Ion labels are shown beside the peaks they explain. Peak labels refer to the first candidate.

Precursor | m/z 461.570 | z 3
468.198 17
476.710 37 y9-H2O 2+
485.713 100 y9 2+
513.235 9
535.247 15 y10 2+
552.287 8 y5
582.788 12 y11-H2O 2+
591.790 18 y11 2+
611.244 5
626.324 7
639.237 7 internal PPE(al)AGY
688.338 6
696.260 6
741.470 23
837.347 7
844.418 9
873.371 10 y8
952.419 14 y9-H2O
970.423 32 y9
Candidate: TVIVPPEAGYGQK, carrying an aluminium ion in place of three protons (+23.958 Da) at an undetermined site
Estimated confidence: 0.40
Competing matches: another sequence or form (prob. 0.60)
Neutral mass: 1381.688 Da

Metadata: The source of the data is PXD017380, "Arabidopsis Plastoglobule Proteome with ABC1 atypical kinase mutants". The biological material was derived from Arabidopsis thaliana. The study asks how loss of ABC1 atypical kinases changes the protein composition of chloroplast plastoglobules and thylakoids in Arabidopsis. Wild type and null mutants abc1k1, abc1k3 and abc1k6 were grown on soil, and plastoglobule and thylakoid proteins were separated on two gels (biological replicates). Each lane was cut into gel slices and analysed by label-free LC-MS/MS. The proteins were cleaved with trypsin. Spectra from Q Exactive.